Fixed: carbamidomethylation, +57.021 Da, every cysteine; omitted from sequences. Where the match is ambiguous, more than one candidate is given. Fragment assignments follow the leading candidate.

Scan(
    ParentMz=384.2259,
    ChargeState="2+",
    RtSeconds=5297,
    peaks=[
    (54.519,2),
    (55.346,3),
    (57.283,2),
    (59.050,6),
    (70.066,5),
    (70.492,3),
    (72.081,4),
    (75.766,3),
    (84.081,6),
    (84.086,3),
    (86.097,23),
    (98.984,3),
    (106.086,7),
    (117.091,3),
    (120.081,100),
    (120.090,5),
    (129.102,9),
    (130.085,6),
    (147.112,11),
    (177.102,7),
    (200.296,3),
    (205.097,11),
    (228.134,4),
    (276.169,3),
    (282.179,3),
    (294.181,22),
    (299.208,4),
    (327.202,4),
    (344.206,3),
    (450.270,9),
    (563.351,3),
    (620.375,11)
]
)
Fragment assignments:
ion	m/z
y(1) +K	147.112
y(2) +F	294.181
y(4) +GV	450.270
y(5) +L	563.351
y(5)(2+)	282.179
y(6) +G	620.375
b(2) +FG	205.097
y(1)-H2O	129.102
y(1)-NH3	130.085
y(2)-H2O	276.169
a(2)	177.102
GLG internal	228.134
GLGV internal	327.202
V immonium	72.081
K-NH3 immonium	84.081
L/I immonium	86.097
F immonium	120.081
Suggested sequence: FGLGVFK
Chance of being right: 0.50
Other possibilities: FGIGVFK - 0.50
These differ only by I and L, which have the same mass.
Measured neutral mass: 766.437 Da

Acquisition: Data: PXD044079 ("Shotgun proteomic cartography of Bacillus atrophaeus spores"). The sample is from Bacillus atrophaeus ATCC 9372. Sample conditions: strain: ATCC 9372; material: spores; extract: SDS-PAGE single band, trypsin digest. The proteins were cleaved with trypsin. Instrument = Q Exactive HF.